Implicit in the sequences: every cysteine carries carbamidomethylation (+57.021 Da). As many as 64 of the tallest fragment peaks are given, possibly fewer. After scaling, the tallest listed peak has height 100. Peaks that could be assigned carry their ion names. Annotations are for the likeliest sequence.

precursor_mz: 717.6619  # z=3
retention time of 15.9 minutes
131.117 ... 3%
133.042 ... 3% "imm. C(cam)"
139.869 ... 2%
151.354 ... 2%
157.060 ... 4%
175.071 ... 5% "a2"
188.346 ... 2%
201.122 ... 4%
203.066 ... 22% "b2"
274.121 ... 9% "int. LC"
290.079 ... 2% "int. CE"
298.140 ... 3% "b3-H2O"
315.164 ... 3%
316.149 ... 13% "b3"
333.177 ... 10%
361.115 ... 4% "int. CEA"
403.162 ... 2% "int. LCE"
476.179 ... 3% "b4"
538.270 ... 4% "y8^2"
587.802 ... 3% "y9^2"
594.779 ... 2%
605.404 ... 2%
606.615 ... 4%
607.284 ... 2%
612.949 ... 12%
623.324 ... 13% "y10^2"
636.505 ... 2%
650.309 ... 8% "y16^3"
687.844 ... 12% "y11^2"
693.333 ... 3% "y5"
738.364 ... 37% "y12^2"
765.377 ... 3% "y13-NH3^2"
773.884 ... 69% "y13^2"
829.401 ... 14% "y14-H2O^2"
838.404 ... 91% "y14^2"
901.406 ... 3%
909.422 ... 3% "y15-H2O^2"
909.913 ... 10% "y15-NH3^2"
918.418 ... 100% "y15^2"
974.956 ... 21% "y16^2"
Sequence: SDLCEATEAVRPEERKTC
Estimated confidence: 99%
Close rivals: none in contention
Modifications: only the fixed ones
Elemental formula: C85H143N27O34S2
Precursor error: -4.3 ppm
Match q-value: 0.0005
Source protein: ADAMTS-like protein 2 (Adamtsl2, Q7TSK7)
Species: Mus musculus
Measured neutral mass: 2149.964 Da
Stretches of unproven order: S1-D2, R11-E13, E14-C18

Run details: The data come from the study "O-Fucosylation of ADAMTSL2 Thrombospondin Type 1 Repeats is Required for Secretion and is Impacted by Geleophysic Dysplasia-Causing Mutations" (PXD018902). The origin of the sample is Mus musculus. Enzymatic digestion was performed using chymotrypsin. Fragment spectra were generated by HCD and measured on Q Exactive.